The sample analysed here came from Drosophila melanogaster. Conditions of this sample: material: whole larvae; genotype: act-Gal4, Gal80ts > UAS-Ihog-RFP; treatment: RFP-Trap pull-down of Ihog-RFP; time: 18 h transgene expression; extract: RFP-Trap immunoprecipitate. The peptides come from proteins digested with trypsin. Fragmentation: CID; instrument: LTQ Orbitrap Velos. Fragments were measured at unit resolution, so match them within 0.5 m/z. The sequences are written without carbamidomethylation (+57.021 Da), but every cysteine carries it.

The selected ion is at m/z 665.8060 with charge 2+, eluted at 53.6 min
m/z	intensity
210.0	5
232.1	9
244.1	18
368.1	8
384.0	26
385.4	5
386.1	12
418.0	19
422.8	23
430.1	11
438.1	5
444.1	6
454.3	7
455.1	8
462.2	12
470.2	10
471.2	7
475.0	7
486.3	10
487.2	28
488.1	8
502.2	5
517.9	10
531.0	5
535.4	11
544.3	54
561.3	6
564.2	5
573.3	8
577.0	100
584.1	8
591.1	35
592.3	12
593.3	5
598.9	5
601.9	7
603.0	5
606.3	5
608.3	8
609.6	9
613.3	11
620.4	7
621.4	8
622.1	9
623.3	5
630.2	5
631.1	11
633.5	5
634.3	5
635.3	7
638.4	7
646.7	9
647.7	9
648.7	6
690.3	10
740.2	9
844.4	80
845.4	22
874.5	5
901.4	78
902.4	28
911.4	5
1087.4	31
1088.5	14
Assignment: DQWGPGVETADR (prob. 99%)
Modified residues: none; Chemical formula: C56H83N17O21; Calculated monoisotopic mass: 1329.5949 Da; Precursor mass error: +1.9 ppm; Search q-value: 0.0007; Source protein: Exocyst complex component 1 (Sec3, Q9VVG4)
Identified fragments:
844.4 → y8+
901.4 → y9+
544.3 → y10++
591.1 → y5+
1087.4 → y10+
902.4 → y9+ isotope
487.2 → b4+
422.8 → y8++
845.4 → y8+ isotope
244.1 → b2+
1088.5 → y10+ isotope
462.2 → y4+
592.3 → y5+ isotope
430.1 → b3+
470.2 → b4-NH3+
690.3 → y6+
740.2 → b7+
488.1 → b4+ isotope
608.3 → y11++
584.1 → b5+
444.1 → y4-H2O+